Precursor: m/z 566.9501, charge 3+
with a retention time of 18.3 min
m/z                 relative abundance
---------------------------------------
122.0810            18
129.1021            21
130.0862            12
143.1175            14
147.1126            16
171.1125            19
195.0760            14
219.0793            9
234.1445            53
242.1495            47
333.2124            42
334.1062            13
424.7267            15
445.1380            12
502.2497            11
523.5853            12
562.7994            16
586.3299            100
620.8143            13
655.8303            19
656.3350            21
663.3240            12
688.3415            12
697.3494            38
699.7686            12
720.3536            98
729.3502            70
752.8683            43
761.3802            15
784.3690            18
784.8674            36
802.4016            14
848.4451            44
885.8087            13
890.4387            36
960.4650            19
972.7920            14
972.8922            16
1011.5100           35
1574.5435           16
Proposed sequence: IQM[+15.9949]ADLYKGNTDVSK (0.99)
PTMs: oxidation on M3 | Molecular formula: C72H119N19O26S | Theoretical neutral mass: 1697.8294 Da | Precursor error: -0.6 ppm | Matched intensity: 60% | Backbone bonds with an ion: 10 of 14 | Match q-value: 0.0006 | Protein match: Ribosomal protein L5 (SS50377_19211, V6LLC9) | Protein positions: 113-127 | Organism: Spironucleus salmonicida | Order taken from the database: I1-Q2, A4-D5, N10-D12
Fragment annotation: 147.1126 [y1]; 234.1445 [y2]; 333.2124 [y3]; 663.3240 [y6]; 720.3536 [y7]; 848.4451 [y8]; 424.7267 [y8²⁺]; 1011.5100 [y9]; 562.7994 [y10²⁺]; 655.8303 [y12²⁺]; 729.3502 [y13²⁺]; 242.1495 [b2]; 129.1021 [y1-H2O]; 130.0862 [y1-NH3]; 697.3494 [y13-CH4SO²⁺]; 784.3690 [y14-H2O²⁺]; 784.8674 [y14-NH3²⁺]; 219.0793 [int(M[+15.9949]A)]; 334.1062 [int(M[+15.9949]AD)]; 656.3350 [y12²⁺ M+1]

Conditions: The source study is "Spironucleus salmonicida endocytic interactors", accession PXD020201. The sample was prepared from Spironucleus salmonicida. Experimental condition: extract: native anti-HA co-immunoprecipitation eluate. Protein cleavage by trypsin. Instrument of acquisition: Orbitrap Fusion Lumos.